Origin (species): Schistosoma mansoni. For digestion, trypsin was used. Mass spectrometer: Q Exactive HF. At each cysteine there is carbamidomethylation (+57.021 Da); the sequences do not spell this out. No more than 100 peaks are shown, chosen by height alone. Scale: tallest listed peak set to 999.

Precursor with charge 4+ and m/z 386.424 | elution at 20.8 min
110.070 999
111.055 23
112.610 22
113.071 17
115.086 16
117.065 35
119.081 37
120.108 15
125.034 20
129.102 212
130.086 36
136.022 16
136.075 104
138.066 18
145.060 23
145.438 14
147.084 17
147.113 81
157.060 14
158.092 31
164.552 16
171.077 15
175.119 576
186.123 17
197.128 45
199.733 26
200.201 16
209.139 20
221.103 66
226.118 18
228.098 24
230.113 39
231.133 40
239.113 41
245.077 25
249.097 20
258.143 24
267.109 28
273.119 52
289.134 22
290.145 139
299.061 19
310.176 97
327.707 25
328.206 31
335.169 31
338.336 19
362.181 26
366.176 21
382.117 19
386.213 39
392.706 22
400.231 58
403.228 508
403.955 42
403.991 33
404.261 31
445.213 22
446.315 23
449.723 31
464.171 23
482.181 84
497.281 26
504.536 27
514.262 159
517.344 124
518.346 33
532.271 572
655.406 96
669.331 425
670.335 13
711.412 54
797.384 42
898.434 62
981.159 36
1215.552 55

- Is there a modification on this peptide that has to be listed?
  Reportable modification: yes; oxidation on M1.

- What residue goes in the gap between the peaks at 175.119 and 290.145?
  The gap amounts to 115.026; the matching residue is aspartate (D) at residue mass 115.027.

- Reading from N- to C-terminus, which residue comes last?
  That is arginine (R).

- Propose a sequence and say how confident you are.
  {"M[Oxidation]CTHVTQHEIDR": 0.99}

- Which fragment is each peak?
  110.070 H immonium; 158.092 y1-NH3; 175.119 y1; 221.103 int(TH-H2O); 230.113 int(TQ); 239.113 int(TH); 249.097 int(HE-H2O); 267.109 int(HE); 273.119 y2-NH3; 290.145 y2; 335.169 y5++; 403.228 y3; 449.723 y7++; 482.181 b4-CH4SO; 514.262 y4-H2O; 532.271 y4; 669.331 y5; 670.335 y5 iso1; 797.384 y6; 898.434 y7

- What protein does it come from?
  Mitochondrial-processing peptidase subunit beta (A0A3Q0KC72), residues 373 to 384.

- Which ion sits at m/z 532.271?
  For m/z 532.271, the assignment is y4: the last 4 residues (EIDR), charge 1+.